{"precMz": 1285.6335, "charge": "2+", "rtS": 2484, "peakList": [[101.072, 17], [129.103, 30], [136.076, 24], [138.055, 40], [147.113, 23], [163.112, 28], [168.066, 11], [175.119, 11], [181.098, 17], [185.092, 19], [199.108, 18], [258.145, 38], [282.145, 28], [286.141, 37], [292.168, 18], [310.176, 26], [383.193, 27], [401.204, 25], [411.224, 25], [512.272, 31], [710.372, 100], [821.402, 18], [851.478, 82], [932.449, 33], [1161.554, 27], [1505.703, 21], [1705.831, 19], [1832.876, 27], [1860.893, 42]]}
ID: [Carbamidomethyl]-DLLFRDDTQC[Carbamidomethyl]LANLQPTTTYK
Confidence: speculative, 30%
Runners-up: D[Carbamidomethyl]LLFRDDTQC[Carbamidomethyl]LANLQPTTTYK (speculative, 5%)
Ions assigned under the best match:
y1 +K	147.113
y2 +Y	310.176
y3 +T	411.224
y4 +T	512.272
y6 +PT	710.372
b2 +[Carbamidomethyl]-DL	286.141
b7	932.449
b9 +TQ	1161.554
b12 +C[Carbamidomethyl]LA	1505.703
b15 +NLQ	1860.893
y1-H2O	129.103
y2-H2O	292.168
y7-NH3	821.402
a2	258.145
int(PT-H2O)	181.098
int(PT)	199.108
int(PTTT)	401.204
immonium Q	101.072
immonium Y	136.076

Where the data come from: The sample is from Equus caballus. Conditions of this sample: material: synovial fluid; extract: native (no depletion). Enzymatic digestion was performed using trypsin. Source instrument: Q Exactive.